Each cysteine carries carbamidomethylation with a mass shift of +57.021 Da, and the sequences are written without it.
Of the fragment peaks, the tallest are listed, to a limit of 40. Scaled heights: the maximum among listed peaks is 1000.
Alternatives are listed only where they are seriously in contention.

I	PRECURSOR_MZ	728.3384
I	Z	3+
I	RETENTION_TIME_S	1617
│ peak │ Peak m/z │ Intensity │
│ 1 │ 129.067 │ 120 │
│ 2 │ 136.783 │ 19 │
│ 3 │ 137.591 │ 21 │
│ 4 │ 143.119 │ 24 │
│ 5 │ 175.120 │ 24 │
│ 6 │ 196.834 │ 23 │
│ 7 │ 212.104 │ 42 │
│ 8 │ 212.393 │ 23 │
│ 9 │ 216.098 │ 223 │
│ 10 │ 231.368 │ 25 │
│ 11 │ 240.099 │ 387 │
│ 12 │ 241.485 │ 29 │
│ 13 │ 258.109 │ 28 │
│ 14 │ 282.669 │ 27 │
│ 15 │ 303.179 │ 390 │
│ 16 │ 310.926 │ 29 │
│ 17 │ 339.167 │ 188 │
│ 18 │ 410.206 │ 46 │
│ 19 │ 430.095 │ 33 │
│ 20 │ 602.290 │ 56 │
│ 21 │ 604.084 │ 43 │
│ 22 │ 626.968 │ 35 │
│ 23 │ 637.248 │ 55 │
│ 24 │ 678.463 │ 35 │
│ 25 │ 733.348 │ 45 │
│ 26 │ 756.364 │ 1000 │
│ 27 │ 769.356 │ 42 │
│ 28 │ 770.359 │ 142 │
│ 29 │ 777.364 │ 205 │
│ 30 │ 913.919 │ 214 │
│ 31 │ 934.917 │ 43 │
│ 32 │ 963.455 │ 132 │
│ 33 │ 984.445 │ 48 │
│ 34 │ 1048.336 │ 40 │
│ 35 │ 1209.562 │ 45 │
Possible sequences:
1. (+42.01)-SQVAEDPRPSQSQEPSDQR (prob. 90%)
Modifications: acetylation on the N-terminus; Molecular formula: C87H139N29O37; Theoretical neutral mass: 2181.9887 Da; Precursor error: +2.2 ppm; Matched intensity: 69%; Backbone bonds with an ion: 6 of 18; Protein: 1-aminocyclopropane-1-carboxylate synthase-like protein 1 (ACCS, Q96QU6); Position in protein: 482-500; Precursor neutral mass: 2181.993 Da
Annotated peaks: 175.12 [y1], 303.18 [y2], 602.29 [y5], 756.36 [y13²⁺], 913.92 [y16²⁺], 963.46 [y17²⁺], 258.11 [b2], 240.10 [b2-H2O], 339.17 [b3-H2O], 410.21 [b4-H2O], 216.10 [internal SQ]

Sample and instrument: In terms of species, the sample is from Homo sapiens. Protein cleavage by trypsin. Which fragmentation method? HCD.